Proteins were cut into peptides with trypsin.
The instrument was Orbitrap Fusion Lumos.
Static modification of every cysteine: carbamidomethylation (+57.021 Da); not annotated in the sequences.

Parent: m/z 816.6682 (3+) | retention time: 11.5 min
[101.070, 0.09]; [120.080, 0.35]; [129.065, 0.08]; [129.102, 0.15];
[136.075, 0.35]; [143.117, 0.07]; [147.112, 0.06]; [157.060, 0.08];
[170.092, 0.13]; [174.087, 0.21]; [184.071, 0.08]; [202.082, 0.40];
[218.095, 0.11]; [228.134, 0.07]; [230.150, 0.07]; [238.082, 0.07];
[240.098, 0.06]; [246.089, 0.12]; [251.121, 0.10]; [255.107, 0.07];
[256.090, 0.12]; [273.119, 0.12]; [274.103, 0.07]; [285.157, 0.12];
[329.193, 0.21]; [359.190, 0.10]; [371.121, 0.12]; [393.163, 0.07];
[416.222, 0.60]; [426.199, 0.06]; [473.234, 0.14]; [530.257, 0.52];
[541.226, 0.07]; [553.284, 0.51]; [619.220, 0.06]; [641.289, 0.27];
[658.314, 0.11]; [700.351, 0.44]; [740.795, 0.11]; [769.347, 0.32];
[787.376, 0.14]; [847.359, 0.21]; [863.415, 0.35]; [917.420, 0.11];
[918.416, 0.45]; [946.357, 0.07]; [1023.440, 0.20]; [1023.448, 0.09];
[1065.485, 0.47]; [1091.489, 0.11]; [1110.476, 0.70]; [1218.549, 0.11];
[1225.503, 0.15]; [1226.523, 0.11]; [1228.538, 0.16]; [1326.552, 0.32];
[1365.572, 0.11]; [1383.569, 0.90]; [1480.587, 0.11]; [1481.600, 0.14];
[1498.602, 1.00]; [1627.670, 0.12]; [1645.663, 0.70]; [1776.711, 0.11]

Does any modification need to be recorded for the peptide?
No, none.

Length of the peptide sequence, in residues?
22 residues.

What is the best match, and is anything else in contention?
{"NSADGLNMFDGTDSCYFHSGPR": "firm, 99%"}

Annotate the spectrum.
y13+	1498.602
y12+	1383.569
y14+	1645.663
y9+	1110.476
y4+	416.222
y5+	553.284
y6+	700.351
b2+	202.082
y7+	863.415
F immonium	120.080
Y immonium	136.075
y11+	1326.552
a2+	174.087
y3+	329.193
y10+	1225.503
y13-H2O+ isotope	1481.600
int(GLN)	285.157
b3-NH3+	256.090
int(NM)	246.089
y14-H2O+	1627.670
b4-NH3+	371.121
b3+	273.119
int(NM-CO)	218.095
y13-H2O+	1480.587
y12-H2O+	1365.572
y15+	1776.711
y13-H2O++	740.795
y8+	1023.448
b2-H2O+	184.071
int(SAD)	274.103
b3-H2O+	255.107
int(LN)	228.134
b6-NH3+	541.226
Another precursor seems to contribute: TKIDCDNLEQYFMQQGGGPDK, charge 3, m/z 815.37; its peaks: y1+ 147.112, b2+ 230.150, y3+ 359.190, y5+ 473.234, y6+ 530.257, y7+ 658.314, b7+ 847.359